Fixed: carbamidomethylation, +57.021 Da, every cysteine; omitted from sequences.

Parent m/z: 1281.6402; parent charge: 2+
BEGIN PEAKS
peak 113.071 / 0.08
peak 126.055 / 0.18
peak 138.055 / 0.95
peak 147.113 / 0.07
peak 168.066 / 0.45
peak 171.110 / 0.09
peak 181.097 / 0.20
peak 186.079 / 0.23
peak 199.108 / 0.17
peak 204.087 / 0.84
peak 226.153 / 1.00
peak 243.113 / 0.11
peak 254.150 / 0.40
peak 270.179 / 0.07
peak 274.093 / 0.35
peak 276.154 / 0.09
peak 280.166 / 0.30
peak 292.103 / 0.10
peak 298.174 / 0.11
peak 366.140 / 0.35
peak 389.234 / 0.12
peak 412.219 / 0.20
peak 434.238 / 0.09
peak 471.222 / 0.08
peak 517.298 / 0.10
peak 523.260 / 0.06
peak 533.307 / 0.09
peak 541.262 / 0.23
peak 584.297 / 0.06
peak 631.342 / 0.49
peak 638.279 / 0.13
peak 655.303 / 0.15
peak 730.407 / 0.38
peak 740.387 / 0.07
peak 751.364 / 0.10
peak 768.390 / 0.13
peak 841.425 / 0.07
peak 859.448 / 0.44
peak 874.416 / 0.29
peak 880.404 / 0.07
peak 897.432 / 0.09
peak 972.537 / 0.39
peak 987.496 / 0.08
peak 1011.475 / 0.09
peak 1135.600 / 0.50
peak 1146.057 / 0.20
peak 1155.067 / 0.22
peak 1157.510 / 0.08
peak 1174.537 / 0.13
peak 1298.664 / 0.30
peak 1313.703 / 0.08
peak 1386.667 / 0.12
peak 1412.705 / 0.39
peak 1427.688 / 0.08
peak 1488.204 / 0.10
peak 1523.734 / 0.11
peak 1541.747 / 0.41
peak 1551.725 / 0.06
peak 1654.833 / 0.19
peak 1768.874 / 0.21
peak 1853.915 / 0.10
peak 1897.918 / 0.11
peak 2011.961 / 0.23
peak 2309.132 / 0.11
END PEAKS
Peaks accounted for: 113.071 a1, 147.113 y1, 181.097 internal PT-H2O, 199.108 internal PT, 226.153 a2, 254.150 b2, 276.154 y2, 280.166 internal PTV-H2O, 298.174 internal PTV, 412.219 internal PTVN, 434.238 b4-H2O, 471.222 internal NENL, 517.298 y4, 533.307 b5-H2O, 541.262 internal PTVNE, 631.342 y5, 655.303 internal PTVNEN, 730.407 y6, 859.448 y7, 972.537 y8, 1135.600 y9, 1146.057 y19-H2O++, 1155.067 y19++, 1298.664 y10, 1412.705 y11, 1427.688 b12, 1523.734 y12-H2O, 1541.747 y12, 1654.833 y13, 1768.874 y14, 1897.918 y15, 2011.961 y16, 2309.132 y19
Match: (+26.02)-NIPTVNENLENYYLEVNQLEK (0.80) / something unlisted (0.20)
Measured neutral mass: 2561.266 Da

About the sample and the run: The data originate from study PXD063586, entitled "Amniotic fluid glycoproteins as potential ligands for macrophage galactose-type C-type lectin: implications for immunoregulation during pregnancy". Species of origin: Homo sapiens. Conditions of this sample: material: amniotic fluid. Enzyme: trypsin. Mass spectrometer used: Orbitrap Exploris 480.